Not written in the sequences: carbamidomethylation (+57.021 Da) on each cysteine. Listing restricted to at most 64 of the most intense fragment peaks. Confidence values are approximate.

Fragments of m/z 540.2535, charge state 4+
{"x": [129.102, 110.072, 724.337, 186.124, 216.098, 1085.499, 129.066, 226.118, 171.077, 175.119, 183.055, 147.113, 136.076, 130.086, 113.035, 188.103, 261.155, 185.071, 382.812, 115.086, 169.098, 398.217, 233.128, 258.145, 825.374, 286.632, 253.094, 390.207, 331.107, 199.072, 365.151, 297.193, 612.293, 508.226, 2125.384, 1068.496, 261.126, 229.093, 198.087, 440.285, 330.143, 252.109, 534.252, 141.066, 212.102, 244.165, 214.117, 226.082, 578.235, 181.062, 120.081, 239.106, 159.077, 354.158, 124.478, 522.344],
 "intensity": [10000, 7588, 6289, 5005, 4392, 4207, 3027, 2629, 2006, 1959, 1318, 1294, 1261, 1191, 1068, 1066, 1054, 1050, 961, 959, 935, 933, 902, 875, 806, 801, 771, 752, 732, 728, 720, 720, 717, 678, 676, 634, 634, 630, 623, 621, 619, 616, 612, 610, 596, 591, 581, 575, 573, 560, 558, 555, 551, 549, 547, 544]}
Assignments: 110.072 is imm. H, 129.102 is y1-H2O+, 130.086 is y1-NH3+, 136.076 is imm. Y, 147.113 is y1+, 188.103 is a2+, 198.087 is b2-H2O+, 199.072 is b2-NH3+, 216.098 is b2+, 261.155 is y2+, 330.143 is int NTN, 354.158 is y6-NH3++, 398.217 is y3+, 534.252 is y9-H2O++, 578.235 is int PNDHN, 724.337 is y6+, 1085.499 is y9+
Call: TNTNNATNNKPYTPNDHNK 0.90
Mods: none
Chemical formula: C88H136N30O34
Theoretical neutral mass: 2156.9835 Da
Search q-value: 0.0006
Order not fixed by the main ion series: T1-N2, T3-K10, P11-T13, P14-D16

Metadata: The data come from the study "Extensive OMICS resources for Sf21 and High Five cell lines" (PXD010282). Species in the dataset: Spodoptera frugiperda and Trichoplusia ni. Experimental condition: strain: Sf21; material: cells; extract: tryptic peptides, high pH reversed-phase prefractionated; method: MaxQuant Andromeda peak list, HCD FTMS. Protease for the digest: trypsin. Fragment m/z values are singly charged equivalents where a charge could be assigned, and as recorded otherwise.